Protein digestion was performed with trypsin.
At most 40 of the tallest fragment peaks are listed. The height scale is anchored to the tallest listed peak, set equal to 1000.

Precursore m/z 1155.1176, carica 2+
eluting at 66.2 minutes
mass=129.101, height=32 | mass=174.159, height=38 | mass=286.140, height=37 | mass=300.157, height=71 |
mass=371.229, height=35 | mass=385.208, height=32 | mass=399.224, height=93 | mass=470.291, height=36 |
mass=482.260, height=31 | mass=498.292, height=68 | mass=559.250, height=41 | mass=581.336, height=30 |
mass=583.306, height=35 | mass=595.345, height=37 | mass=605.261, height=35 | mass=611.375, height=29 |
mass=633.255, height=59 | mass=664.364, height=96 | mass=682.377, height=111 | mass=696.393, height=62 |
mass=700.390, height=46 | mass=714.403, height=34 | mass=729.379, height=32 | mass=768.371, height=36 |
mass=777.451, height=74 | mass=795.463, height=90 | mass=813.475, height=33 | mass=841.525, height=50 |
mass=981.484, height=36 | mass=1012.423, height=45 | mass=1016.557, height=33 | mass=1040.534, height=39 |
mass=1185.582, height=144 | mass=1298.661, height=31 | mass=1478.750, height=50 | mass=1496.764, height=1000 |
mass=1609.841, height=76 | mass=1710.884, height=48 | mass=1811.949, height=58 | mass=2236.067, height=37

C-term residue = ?
That is lysine (K).

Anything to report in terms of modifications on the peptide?
No, none to report.

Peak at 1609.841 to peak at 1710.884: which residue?
That is a gap of 101.043, so it matches threonine (T) (residue mass 101.048).

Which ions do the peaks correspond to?
| m/z | ion |
|---|---|
| 768.371 | y6 |
| 981.484 | y8 |
| 1185.582 | y10 |
| 1298.661 | y11 |
| 1496.764 | y13 |
| 1609.841 | y14 |
| 1710.884 | y15 |
| 1811.949 | y16 |
| 300.157 | b3 |
| 399.224 | b4 |
| 498.292 | b5 |
| 700.390 | b7 |
| 813.475 | b8 |
| 129.101 | y1-H2O |
| 1478.750 | y13-H2O |
| 581.336 | b6-H2O |
| 682.377 | b7-H2O |
| 795.463 | b8-H2O |
| 371.229 | a4 |
| 286.140 | GEV internal |
| 385.208 | GEVV internal |

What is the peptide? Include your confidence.
LGEVVTTIPTIGFNVETVEYK
How sure: 99%

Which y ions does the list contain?
y6, y8, y10, y11, y13, y14, y15 and y16.

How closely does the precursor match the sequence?
Calculated m/z: 1155.1174; error: +0.2 ppm.